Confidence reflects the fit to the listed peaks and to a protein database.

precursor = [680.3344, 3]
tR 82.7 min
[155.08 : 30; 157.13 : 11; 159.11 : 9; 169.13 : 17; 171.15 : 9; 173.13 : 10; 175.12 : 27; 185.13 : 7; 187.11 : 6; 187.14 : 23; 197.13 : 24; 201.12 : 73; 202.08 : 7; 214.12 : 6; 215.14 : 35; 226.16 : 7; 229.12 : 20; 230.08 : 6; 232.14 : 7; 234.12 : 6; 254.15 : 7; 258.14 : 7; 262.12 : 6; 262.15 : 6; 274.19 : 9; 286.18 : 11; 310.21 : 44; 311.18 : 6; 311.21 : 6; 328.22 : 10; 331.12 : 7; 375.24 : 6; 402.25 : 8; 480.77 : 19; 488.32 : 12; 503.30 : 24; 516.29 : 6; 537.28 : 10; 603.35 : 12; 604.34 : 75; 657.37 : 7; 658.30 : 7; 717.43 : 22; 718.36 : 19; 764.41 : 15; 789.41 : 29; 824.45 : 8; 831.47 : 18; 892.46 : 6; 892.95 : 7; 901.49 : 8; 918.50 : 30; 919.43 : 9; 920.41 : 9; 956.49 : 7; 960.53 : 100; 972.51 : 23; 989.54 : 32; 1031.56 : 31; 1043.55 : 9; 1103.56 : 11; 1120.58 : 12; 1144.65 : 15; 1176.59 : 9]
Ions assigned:
y1 +R 175.12
y2 +V 274.19
y3 +Q 402.25
y4 +T 503.30
y5 +T 604.34
y6 +L 717.43
y7 +N 831.47
y8 +S 918.50
y9 +A 989.54
y10 +M 1120.58
b2 +DL 229.12
b6 658.30
y9-NH3 972.51
y10-NH3 1103.56
a2 201.12
internal TDN 331.12
Possible sequences: {"DLTDNVNFMASNLTTQVR": "almost certain"}
PTMs: none | Mass error: +1.2 ppm | Matched intensity: 37% | Bond coverage: 12 of 17 | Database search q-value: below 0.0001 | Organism: Myxococcus xanthus | Precursor neutral mass: 2037.981 Da | Residues the ladder does not order: D1-L2, T3-V6, N7-F8
Likely interfering peptide: ITIAPVNIFAGSR/2 at m/z 679.90, with b2 215.14, y2 262.15, b3 328.22, y5 537.28, y7 764.41, y9 960.53, y10 1031.56, y11 1144.65

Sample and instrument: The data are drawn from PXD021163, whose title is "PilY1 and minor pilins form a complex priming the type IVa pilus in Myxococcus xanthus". Organism: Myxococcus xanthus DK 1622. Protease for the digest: trypsin. Mass spectrometer used: Q Exactive.